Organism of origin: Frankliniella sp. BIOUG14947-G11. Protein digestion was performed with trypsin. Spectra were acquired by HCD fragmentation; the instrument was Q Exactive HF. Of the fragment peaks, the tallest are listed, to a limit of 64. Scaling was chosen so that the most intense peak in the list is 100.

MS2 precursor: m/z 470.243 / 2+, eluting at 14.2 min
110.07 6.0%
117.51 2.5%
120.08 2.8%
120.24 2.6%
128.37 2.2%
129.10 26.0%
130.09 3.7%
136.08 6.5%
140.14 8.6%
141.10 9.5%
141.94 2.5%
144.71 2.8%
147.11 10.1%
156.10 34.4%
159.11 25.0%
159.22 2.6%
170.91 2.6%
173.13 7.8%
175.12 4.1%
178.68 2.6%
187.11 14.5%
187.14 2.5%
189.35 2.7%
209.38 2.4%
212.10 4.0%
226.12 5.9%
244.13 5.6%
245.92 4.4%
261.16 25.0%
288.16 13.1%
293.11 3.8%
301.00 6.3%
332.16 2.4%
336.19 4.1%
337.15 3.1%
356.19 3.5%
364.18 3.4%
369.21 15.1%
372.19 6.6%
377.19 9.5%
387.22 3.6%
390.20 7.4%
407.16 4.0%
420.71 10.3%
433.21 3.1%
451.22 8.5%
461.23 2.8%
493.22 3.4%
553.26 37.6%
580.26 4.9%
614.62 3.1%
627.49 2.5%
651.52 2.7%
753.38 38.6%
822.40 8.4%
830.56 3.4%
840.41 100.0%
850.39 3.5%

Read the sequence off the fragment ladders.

The 2+ precursor ion, m/z 470.243, has neutral mass 938.471 Da.

y ladder (C-terminus first), start = water + proton (19.018):
y1 147.11: +128.09 = K
y2 261.16: +114.05 = N
y3 390.20: +129.04 = E
y4 553.26: +163.06 = Y
y ion 753.38: +200.12 = possibly L/I + S, or T + V (order not shown)
y ion 840.41: +87.03 = S
Mass difference, last y ion to MH+: 99.07 = V

The b ladder begins at 1.007 (a proton) and is read from the N-terminus:
b2 187.11: +186.10 = possibly S + V (order not shown)
b ion 387.22: +200.11 = possibly L/I + S, or T + V (order not shown)

Sequence with mass gaps: VS[200.11]YENK.

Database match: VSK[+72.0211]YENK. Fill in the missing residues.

200.11: K[+72.0211], 200.116 by calculation
The peptide's calculated mass is 938.471 Da.

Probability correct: 90%
Peaks accounted for:
m/z 840.41: y6
m/z 753.38: y5
m/z 553.26: y4
m/z 129.10: y1-H2O
m/z 159.11: a2
m/z 261.16: y2
m/z 369.21: b3-H2O
m/z 187.11: b2
m/z 288.16: SK[+72.0211] internal
m/z 420.71: y6(2+)
m/z 147.11: y1
m/z 377.19: y5(2+)
m/z 451.22: SK[+72.0211]Y internal
m/z 822.40: y6-H2O
m/z 390.20: y3
m/z 372.19: y3-H2O
m/z 136.08: immonium Y
m/z 244.13: y2-NH3
m/z 580.26: SK[+72.0211]YE internal
m/z 336.19: K[+72.0211]Y-CO internal
m/z 407.16: YEN internal
m/z 293.11: YE internal
m/z 130.09: y1-NH3
m/z 387.22: b3
m/z 364.18: K[+72.0211]Y internal
m/z 433.21: SK[+72.0211]Y-H2O internal
m/z 461.23: precursor-H2O(2+)